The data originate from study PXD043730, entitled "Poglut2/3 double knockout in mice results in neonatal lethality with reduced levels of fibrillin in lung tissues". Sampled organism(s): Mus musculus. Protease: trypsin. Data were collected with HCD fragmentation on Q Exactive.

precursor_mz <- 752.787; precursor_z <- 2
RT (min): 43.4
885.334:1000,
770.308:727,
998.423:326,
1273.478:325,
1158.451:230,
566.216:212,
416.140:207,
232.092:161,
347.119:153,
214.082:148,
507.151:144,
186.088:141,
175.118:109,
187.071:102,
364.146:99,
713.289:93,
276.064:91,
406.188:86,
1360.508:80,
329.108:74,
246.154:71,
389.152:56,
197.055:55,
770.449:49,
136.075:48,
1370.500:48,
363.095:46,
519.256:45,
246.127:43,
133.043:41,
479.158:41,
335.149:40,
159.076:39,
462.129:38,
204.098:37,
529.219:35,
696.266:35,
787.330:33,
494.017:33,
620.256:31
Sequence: (+57.02)-SSDC(+57.02)IDGFC(+57.02)C(+57.02)AR
Assignment confidence: strong
Could also be: n/a
Mods: carbamidomethylation on the N-terminus, carbamidomethylation on C4, carbamidomethylation on C9 and carbamidomethylation on C10
Calculated mass: 1503.5541 Da
Intensity explained: 80%
Bond coverage: 11 of 11
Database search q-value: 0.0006
From protein: Dickkopf-related protein 2 (Dkk2, Q9QYZ8)
Residues: 186-197
Taxon: Mus musculus
Observed mass: 1503.559 Da
Fragment ions: 175.118 [y1] | 246.154 [y2] | 406.188 [y3] | 566.216 [y4] | 713.289 [y5] | 770.308 [y6] | 885.334 [y7] | 998.423 [y8] | 1158.451 [y9] | 1273.478 [y10] | 1360.508 [y11] | 232.092 [b2] | 347.119 [b3] | 507.151 [b4] | 696.266 [y5-NH3] | 214.082 [b2-H2O] | 329.108 [b3-H2O] | 204.098 [a2] | 479.158 [a4] | 276.064 [internal-DC(+57.02)] | 363.095 [internal-SDC(+57.02)] | 389.152 [internal-DC(+57.02)I] | 133.043 [Imm-C(cam)]